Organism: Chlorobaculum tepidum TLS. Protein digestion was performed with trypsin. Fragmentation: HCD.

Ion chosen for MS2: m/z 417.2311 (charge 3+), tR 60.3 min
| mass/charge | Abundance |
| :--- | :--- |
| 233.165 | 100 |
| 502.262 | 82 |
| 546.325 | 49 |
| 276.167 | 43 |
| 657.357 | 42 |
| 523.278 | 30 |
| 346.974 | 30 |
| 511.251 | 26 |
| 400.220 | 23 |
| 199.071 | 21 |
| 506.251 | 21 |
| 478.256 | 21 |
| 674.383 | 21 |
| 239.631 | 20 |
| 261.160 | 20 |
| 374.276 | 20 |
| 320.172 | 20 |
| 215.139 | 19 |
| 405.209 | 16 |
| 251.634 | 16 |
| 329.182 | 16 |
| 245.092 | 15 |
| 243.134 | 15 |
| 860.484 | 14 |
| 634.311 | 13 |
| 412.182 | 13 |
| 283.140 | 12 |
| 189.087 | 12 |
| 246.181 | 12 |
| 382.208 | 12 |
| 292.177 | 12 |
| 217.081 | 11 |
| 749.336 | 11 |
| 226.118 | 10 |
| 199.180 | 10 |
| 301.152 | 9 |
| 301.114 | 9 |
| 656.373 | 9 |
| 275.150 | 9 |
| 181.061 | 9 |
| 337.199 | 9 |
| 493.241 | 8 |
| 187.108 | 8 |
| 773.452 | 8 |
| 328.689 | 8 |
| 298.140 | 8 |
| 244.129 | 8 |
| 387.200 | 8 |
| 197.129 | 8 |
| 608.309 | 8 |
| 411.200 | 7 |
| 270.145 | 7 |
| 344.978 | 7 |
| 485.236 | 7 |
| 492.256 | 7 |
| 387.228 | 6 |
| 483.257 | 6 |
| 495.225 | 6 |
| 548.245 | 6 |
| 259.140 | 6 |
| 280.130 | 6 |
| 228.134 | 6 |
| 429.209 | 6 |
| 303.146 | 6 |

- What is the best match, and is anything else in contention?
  {"FIESVQGDKVK": "99%"}

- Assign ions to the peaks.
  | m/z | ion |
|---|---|
| 233.165 | a2 |
| 246.181 | y2 |
| 261.160 | b2 |
| 301.114 | int. QGD |
| 301.152 | int. GDK |
| 328.689 | y6-H2O++ |
| 329.182 | y6-NH3++ |
| 374.276 | y3 |
| 387.228 | y7++ |
| 400.220 | int. GDKV |
| 429.209 | int. QGDK |
| 546.325 | y5 |
| 656.373 | y6-H2O |
| 657.357 | y6-NH3 |
| 674.383 | y6 |
| 773.452 | y7 |
| 860.484 | y8 |
Looks chimeric with: RYWQDPETR (3+), giving y2 276.167, b2 320.172, y3 405.209, y4 502.262, b3 506.251, b4 634.311, b5 749.336